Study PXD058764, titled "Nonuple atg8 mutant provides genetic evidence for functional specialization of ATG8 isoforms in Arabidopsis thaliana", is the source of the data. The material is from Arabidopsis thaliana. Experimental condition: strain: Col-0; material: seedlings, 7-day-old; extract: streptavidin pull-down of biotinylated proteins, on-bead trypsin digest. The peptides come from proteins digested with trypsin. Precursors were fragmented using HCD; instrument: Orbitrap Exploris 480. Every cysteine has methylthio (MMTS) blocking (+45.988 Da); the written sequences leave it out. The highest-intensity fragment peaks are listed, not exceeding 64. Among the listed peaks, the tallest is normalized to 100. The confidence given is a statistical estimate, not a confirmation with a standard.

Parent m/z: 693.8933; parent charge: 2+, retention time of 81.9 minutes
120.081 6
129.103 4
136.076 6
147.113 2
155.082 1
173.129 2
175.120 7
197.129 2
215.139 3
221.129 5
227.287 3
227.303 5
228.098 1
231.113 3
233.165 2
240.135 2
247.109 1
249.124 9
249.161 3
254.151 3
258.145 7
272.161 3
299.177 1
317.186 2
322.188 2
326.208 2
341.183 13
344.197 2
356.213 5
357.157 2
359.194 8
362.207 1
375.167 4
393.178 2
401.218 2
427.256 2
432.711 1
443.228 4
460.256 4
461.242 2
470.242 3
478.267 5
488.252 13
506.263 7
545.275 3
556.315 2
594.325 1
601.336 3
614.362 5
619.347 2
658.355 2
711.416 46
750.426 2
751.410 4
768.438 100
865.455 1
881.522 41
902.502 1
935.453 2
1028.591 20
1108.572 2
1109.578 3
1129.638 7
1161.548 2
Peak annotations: 175.12 y1 +R, 614.36 y6, 711.42 y7 +P, 356.21 y7^2, 768.44 y8 +G, 881.52 y9 +I, 1028.59 y10 +F, 1129.64 y11 +T, 258.15 b3 +SGL, 359.19 b4 +T, 506.26 b5 +F, 619.35 b6 +I, 750.43 y8-H2O, 751.41 y8-NH3, 556.32 y11-H2O^2, 240.14 b3-H2O, 341.18 b4-H2O, 488.25 b5-H2O, 601.34 b6-H2O, 658.36 b7-H2O, 478.27 a5, 155.08 int GP, 197.13 int LT-H2O, 215.14 int LT, 221.13 int TF-CO, 231.11 int TF-H2O, 249.12 int TF, 254.15 int GLT-H2O, 272.16 int GLT, 344.20 int LTF-H2O, 362.21 int LTF, 120.08 immonium F
Candidate: SGLTFIGPPASAIR (0.99)
Mass error: +3.9 ppm
Share of listed intensity explained: 81%
Cleavages seen: 7 of 13
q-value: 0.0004
Observed mass: 1385.772 Da
Termini: one end was not made by the enzyme
Order taken from the database: S1-L3, P9-I13